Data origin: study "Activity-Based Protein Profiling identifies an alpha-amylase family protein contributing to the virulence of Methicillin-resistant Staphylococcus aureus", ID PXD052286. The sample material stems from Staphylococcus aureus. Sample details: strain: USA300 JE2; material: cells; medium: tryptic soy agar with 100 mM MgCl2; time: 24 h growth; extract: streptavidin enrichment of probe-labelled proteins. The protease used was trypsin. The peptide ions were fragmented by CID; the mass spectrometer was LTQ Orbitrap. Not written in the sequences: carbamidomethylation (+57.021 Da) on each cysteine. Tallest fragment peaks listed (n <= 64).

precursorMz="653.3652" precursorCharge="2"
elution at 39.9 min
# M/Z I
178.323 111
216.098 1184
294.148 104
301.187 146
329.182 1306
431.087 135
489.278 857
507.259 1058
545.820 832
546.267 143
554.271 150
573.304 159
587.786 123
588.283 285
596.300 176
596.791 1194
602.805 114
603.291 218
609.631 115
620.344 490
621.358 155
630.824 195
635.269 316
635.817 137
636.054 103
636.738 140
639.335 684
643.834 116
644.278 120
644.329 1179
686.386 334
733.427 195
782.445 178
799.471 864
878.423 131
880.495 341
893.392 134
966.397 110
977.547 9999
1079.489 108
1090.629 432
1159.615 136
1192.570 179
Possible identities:
1. TNIPFLINVM[+15.9949]K | 0.99
PTMs: oxidation on M10; Formula: C60H100N14O16S; Mass error: -0.3 ppm; Share of listed intensity explained: 74%; Bond coverage: 8 of 10; From protein: Pyruvate carboxylase (pycA, A0A0H3JRU9); Protein positions: 426-436; Species: Staphylococcus aureus; Measured neutral mass: 1304.716 Da; Residues the ladder does not order: T1-N2, N8-V9
What each peak is: 216.098 b(2)+; 294.148 y(2)+; 301.187 a(3)+; 329.182 b(3)+; 489.278 y(8)++; 507.259 y(4)+; 545.820 y(9)++; 573.304 b(5)+; 620.344 y(5)+; 686.386 b(6)+; 733.427 y(6)+; 782.445 b(7)-NH3+; 799.471 b(7)+; 880.495 y(7)+; 977.547 y(8)+; 1090.629 y(9)+; 1159.615 b(10)+